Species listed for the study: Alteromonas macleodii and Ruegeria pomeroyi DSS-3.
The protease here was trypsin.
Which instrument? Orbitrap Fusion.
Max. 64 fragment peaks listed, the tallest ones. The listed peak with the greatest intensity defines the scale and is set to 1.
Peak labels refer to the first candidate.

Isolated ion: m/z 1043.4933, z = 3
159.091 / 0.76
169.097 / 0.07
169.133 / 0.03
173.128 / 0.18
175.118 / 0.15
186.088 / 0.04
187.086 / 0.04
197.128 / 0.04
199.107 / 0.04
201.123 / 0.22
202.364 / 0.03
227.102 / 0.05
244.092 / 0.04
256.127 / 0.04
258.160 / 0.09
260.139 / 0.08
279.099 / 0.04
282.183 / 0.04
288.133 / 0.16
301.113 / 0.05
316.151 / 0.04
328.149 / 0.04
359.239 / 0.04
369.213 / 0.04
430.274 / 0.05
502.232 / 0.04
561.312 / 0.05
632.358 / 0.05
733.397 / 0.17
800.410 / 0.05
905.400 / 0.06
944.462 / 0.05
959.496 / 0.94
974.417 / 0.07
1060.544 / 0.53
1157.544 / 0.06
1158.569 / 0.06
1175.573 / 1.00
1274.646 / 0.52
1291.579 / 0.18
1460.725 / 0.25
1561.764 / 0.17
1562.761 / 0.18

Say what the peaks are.
y1 at 175.118 | y3 at 359.239 | y4 at 430.274 | y5 at 561.312 | y6 at 632.358 | y7 at 733.397 | y9 at 959.496 | y10 at 1060.544 | y11 at 1175.573 | y12 at 1274.646 | y13 at 1460.725 | y14 at 1561.764 | b2 at 201.123 | b3 at 316.151 | b9 at 905.400 | b13 at 1291.579 | y11-H2O at 1157.544 | b10-H2O at 974.417 | a2 at 173.128 | internal QG at 186.088 | internal TP at 199.107 | internal PE at 227.102 | internal DQ at 244.092 | internal TW-CO at 260.139 | internal DY at 279.099 | internal TW at 288.133 | internal DQG at 301.113 | internal TPE at 328.149 | internal TWVD at 502.232 | Imm-W at 159.091 | y14 13C at 1562.761

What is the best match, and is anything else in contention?
TVDQGFADASLADYLTWVDTPETAMAALR (confidence 90%)